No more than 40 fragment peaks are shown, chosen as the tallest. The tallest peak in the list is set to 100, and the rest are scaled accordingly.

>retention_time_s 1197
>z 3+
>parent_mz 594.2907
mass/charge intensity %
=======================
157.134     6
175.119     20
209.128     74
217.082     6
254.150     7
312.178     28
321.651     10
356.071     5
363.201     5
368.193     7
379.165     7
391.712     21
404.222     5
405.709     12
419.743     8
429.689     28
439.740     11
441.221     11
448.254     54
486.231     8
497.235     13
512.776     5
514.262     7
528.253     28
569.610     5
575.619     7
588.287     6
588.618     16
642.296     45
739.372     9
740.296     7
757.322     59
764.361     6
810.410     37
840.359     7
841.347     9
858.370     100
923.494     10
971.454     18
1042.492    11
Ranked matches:
1. SR(+10.01)DIQEALESC(+125.05)QTR(+10.01) (35%)
Observed mass: 1779.850 Da
Fragment annotation:
  217.08 int. ES
  254.15 b2
  321.65 y4^2
  405.71 b7^2
  429.69 y6^2
  486.23 y7^2
  588.29 parent-H2O^3
  588.62 parent-NH3^3
  642.30 y4
  739.37 b6
  764.36 y12^2
  810.41 b7
  840.36 y6-H2O
  841.35 y6-NH3
  858.37 y6
  923.49 b8
  971.45 y7
  1042.49 y8

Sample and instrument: Digestion: trypsin. Instrument: Q Exactive HF (fragmentation by HCD).